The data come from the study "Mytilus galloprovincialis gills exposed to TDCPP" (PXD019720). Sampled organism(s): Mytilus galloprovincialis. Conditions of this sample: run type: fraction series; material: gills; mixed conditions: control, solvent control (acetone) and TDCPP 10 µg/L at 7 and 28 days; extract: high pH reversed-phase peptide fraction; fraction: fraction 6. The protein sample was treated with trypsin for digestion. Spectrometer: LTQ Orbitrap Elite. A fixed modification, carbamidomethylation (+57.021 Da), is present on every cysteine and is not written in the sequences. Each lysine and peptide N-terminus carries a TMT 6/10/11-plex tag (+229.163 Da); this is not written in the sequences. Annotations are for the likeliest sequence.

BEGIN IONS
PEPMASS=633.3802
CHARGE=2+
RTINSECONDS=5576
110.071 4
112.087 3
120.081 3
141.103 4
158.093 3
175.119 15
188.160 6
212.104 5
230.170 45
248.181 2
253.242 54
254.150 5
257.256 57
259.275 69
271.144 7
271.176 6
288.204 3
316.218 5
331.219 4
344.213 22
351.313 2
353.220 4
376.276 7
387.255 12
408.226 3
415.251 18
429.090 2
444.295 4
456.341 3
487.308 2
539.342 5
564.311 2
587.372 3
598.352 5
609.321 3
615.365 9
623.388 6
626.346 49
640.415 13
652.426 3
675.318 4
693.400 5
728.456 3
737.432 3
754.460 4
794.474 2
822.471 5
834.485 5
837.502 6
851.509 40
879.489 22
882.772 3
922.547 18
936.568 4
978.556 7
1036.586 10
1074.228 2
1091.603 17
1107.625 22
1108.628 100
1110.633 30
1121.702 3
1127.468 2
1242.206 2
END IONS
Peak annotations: {"175.119": "y1", "288.204": "y2", "444.295": "y4", "640.415": "y6", "754.460": "y7", "851.509": "y8", "922.547": "y9", "344.213": "b1", "415.251": "b2", "626.346": "b4", "822.471": "b6", "879.489": "b7", "978.556": "b8", "158.093": "y1-NH3", "271.176": "y2-NH3", "623.388": "y6-NH3", "737.432": "y7-NH3", "834.485": "y8-NH3", "609.321": "b4-NH3", "316.218": "a1", "387.255": "a2", "598.352": "a4", "794.474": "a6", "254.150": "internal PVG", "353.220": "internal PVGV", "408.226": "internal PNPV", "564.311": "internal PNPVGV", "112.087": "immonium R-NH3", "230.170": "whole tag"}
Peptide candidates:
1) NAPNPVGVLR - 99%
Modifications: only the fixed ones | Molecular formula: C53[13C]4H97N16[15N]O15 | Matched intensity: 42% | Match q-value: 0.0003 | Neutral mass: 1264.746 Da | Order taken from the database: P5-V6